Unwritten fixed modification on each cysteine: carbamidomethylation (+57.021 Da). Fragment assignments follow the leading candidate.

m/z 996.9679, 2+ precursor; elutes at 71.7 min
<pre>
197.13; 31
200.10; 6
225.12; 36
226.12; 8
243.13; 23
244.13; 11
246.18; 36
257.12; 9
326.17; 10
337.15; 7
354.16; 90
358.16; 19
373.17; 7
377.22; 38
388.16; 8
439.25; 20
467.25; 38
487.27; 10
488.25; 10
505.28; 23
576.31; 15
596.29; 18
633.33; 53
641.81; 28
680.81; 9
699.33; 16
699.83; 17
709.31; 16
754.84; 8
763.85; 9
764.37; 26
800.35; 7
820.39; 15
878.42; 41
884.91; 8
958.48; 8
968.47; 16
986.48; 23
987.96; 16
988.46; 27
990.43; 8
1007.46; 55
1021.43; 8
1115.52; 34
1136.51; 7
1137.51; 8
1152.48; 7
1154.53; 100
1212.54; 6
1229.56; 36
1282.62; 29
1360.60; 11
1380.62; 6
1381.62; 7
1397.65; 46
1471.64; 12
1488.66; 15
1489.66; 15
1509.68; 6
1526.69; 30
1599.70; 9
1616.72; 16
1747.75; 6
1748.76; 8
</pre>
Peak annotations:
* 246.18 = y2
* 377.22 = y3
* 505.28 = y4
* 576.31 = y5
* 633.33 = y6
* 764.37 = y7
* 878.42 = y8
* 1007.46 = y9
* 1154.53 = y10
* 1282.62 = y11
* 641.81 = y11(2+)
* 1397.65 = y12
* 699.33 = y12(2+)
* 1526.69 = y13
* 763.85 = y13(2+)
* 820.39 = y14(2+)
* 884.91 = y15(2+)
* 225.12 = b2
* 354.16 = b3
* 467.25 = b4
* 596.29 = b5
* 986.48 = b8
* 1115.52 = b9
* 1229.56 = b10
* 1360.60 = b11
* 680.81 = b11(2+)
* 709.31 = b12(2+)
* 1488.66 = b13
* 1616.72 = b14
* 1747.75 = b15
* 487.27 = y4-H2O
* 488.25 = y4-NH3
* 990.43 = y9-NH3
* 1136.51 = y10-H2O
* 1137.51 = y10-NH3
* 1380.62 = y12-NH3
* 754.84 = y13-H2O(2+)
* 968.47 = b8-H2O
* 1212.54 = b10-NH3
* 1471.64 = b13-NH3
* 1599.70 = b14-NH3
* 800.35 = b14-NH3(2+)
* 197.13 = a2
* 326.17 = a3
* 439.25 = a4
* 958.48 = a8
* 987.96 = prec-H2O(2+)
* 988.46 = prec-NH3(2+)
* 200.10 = int. AQ
* 243.13 = int. IE
* 244.13 = int. DK
* 257.12 = int. GAQ
* 358.16 = int. LED
* 373.17 = int. EDK
* 388.16 = int. MGAQ
* 699.83 = y12(2+) iso1
* 1381.62 = y12-NH3 iso1
* 1489.66 = b13 iso1
* 1748.76 = b15 iso1
Plausible peptides:
#1 [Glu->pyro-Glu]-EIELEDKFENMGAQMVK 0.70
Observed mass: 1991.921 Da

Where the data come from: Proteins were cut into peptides with trypsin. Recorded with HCD fragmentation (instrument: Orbitrap Fusion Lumos).